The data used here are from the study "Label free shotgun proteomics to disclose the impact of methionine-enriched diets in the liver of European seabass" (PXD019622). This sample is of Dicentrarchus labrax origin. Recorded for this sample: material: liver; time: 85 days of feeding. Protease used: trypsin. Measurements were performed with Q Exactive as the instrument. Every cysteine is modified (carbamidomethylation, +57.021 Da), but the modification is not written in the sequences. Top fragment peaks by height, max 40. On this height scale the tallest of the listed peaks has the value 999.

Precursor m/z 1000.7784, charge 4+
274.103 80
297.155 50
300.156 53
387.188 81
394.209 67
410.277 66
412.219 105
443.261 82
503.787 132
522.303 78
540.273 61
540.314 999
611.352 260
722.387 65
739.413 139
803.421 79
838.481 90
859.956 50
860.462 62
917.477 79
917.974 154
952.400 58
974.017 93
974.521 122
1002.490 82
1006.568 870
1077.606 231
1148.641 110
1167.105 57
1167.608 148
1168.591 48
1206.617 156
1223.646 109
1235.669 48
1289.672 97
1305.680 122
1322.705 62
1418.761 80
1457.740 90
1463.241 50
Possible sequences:
* KLPAPKPEPTMGTGEALDILTGDLMTSSAAPAVQAPPAQK (prob. 0.90)
Mods: none | Precursor error: +3.7 ppm | Share of listed intensity explained: 83% | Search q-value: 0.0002 | Observed mass: 3999.084 Da | Order not shown by the fragments: K1-A4, P5-A16, L20-D23, M25-T26, P31-A32, P37-K40
Peak identities: 274.103: internal TGD; 297.155: internal QAP; 300.156: internal ALD; 387.188: internal LTGD; 394.209: internal QAPP; 410.277: b4; 443.261: y4; 503.787: y10^2; 540.314: y5; 611.352: y6; 722.387: y7-17; 739.413: y7; 803.421: b16^2; 838.481: y8; 859.956: b17^2; 860.462: b17^2 13C; 917.477: b18^2; 917.974: b18^2 13C; 974.017: b19^2; 974.521: b19^2 13C; 1006.568: y10; 1077.606: y11; 1148.641: y12; 1167.105: b23^2; 1167.608: b23^2 13C; 1223.646: b24^2; 1235.669: y13; 1305.680: y14-17; 1322.705: y14